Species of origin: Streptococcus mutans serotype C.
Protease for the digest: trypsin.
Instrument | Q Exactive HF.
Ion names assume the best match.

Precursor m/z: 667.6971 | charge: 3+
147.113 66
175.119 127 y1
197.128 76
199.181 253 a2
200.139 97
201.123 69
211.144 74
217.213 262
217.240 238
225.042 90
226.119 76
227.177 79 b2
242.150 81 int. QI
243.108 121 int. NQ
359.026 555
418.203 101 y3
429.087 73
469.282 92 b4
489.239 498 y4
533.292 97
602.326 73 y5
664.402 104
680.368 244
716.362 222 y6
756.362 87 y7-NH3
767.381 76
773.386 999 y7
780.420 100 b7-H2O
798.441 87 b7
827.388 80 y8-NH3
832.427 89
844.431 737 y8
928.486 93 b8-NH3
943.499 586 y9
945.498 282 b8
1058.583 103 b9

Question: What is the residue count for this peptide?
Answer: 18 residues in total.

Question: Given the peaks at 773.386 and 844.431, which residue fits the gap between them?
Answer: The spacing comes out at 71.045. That corresponds to alanine (A), residue mass 71.037.

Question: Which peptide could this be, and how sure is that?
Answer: ILNQIESFIVAGNLANER
Posterior probability: 99%

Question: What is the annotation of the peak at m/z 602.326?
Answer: Peak m/z 602.326 -> y5: the last 5 residues (LANER), charge 1+.

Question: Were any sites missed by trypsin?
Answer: None were missed.

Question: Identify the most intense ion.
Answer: Ion y7 is the peak at m/z 773.386: the last 7 residues (GNLANER), charge 1+.

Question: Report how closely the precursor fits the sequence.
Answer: Since the calculated m/z is 667.6970, the error works out to +0.2 ppm.